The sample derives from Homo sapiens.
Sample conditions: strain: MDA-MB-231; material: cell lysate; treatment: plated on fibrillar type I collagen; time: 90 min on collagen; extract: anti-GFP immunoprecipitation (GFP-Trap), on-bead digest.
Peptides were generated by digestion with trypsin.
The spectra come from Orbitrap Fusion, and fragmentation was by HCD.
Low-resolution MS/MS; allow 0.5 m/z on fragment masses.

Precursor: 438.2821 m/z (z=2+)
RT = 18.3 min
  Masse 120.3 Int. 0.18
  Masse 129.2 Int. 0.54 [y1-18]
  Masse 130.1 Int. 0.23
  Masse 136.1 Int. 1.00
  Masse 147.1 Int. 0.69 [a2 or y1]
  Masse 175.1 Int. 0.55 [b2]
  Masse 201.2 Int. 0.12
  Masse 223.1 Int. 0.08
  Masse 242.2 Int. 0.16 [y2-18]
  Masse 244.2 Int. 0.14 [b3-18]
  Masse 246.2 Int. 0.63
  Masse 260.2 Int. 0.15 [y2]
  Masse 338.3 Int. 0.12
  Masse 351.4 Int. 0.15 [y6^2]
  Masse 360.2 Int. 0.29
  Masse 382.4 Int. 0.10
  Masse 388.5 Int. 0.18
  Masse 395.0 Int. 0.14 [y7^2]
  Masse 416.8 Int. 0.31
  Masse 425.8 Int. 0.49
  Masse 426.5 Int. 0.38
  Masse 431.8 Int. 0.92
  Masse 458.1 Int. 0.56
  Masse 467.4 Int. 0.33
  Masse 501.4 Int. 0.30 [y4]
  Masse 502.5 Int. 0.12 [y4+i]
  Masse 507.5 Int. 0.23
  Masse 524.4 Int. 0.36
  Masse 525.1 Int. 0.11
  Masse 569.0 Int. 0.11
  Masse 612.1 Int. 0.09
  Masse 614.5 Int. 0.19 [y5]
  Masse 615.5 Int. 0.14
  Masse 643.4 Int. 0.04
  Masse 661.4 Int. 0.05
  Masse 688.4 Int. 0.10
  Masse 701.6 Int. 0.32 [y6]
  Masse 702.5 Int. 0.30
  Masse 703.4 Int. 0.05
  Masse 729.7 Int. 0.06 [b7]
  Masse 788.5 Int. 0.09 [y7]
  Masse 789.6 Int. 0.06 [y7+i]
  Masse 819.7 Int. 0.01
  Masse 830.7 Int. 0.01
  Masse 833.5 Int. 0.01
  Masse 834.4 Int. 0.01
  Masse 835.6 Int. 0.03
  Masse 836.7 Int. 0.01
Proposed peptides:
1) SSSLLKLK, confident
Chemical formula: C39H74N10O12 | Theoretical neutral mass: 874.5488 Da | Mass error: +1.0 ppm | Share of listed intensity explained: 33% | Bonds covered: 6 of 7 | Protein: SH3 and PX domain-containing protein 2A (SH3PXD2A, Q5TCZ1) | Residues whose order the peaks leave open: L5-K6